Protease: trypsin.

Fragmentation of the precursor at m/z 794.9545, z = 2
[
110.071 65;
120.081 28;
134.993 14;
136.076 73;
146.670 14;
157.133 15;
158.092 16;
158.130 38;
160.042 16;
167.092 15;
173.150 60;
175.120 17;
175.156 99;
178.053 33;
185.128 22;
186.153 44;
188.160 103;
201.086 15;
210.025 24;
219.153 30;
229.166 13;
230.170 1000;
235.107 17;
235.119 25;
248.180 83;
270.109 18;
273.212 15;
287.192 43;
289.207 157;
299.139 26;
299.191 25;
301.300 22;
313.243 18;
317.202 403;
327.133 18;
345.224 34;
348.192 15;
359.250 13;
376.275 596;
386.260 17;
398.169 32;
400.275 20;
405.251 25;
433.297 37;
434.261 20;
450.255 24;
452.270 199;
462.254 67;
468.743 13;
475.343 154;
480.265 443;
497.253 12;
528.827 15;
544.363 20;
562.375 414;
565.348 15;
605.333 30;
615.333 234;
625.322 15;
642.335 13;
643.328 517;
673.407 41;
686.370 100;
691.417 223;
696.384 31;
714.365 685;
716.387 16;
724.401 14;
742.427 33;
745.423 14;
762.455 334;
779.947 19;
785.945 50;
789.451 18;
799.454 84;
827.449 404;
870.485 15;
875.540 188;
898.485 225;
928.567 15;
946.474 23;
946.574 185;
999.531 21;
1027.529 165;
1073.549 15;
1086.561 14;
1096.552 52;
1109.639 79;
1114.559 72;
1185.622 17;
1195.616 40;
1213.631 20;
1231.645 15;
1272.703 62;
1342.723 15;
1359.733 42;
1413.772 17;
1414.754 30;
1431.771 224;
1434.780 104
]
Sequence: (tmt)-SYYALAESVK(tmt)
Match confidence: 99%
Modifications: a TMT 6/10/11-plex tag on the N-terminus and a TMT 6/10/11-plex tag on K10 | Elemental formula: C68[13C]8H119N13[15N]2O21 | Precursor error: +1.9 ppm | Matched intensity: 81% | Bonds covered: 9 of 9 | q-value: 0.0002
Ions assigned:
mz,ion
230.170,whole tag
714.365,b4
376.275,y1
643.328,b3
480.265,b2
562.375,y3
827.449,b5
317.202,b1
762.455,y5
615.333,a3
898.485,b6
691.417,y4
452.270,a2
875.540,y6
946.574,y7
1027.529,b7
289.207,a1
475.343,y2
686.370,a4
799.454,a5
1109.639,y8
136.076,imm. Y
1114.559,b8
462.254,b2-H2O
1272.703,y9
1096.552,b8-H2O
785.945,precursor-H2O++
673.407,y4-H2O
1195.616,b9-H2O
398.169,YYA internal
299.139,YY-CO internal
185.128,AL internal
999.531,a7
1213.631,b9
544.363,y3-H2O
327.133,YY internal
235.107,YA internal
928.567,y7-H2O
625.322,b3-H2O
870.485,a6
201.086,AE internal
157.133,AL-CO internal
348.192,YAL internal
745.423,y5-NH3
1086.561,a8
359.250,y1-NH3